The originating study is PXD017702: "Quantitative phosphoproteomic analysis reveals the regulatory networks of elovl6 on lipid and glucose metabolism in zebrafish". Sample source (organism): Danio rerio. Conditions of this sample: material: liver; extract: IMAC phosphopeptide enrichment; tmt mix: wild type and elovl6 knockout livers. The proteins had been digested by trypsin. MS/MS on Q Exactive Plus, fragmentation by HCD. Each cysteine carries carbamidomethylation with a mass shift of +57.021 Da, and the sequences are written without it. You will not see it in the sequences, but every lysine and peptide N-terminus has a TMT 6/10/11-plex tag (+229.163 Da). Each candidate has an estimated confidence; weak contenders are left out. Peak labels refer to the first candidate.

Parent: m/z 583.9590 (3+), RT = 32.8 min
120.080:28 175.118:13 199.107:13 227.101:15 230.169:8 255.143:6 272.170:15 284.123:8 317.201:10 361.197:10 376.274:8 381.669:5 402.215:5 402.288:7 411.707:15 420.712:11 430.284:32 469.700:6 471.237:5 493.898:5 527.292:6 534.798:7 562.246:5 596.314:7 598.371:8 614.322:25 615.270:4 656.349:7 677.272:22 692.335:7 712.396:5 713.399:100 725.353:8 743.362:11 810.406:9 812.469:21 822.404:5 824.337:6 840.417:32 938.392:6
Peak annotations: y1 (175.12), int. PE-CO (199.11), int. PE (227.10), tag ion (230.17), y2-NH3 (255.14), y2 (272.17), int. PAD (284.12), b1 (317.20), a2 (402.29), y8-H3PO4^2 (420.71), b2 (430.28), y8^2 (469.70), y5-H3PO4 (527.29), b4 (598.37), y6-H3PO4 (614.32), b5 (713.40), y7-H3PO4 (743.36), b6 (812.47), y8-H3PO4 (840.42), y8 (938.39)
Top candidate: SLPADVPESS[+79.9663]SVPR
ID confidence: 50%
Other contenders: SLPADVPESSS[+79.9663]VPR (40%); SLPADVPES[+79.9663]SSVPR (5%)
The site of the modification is ambiguous.
Protein match: La-related protein 1B isoform X1 (larp1b, A0AB32TBB5) | Location: 739-752 | Protein's organism: Danio rerio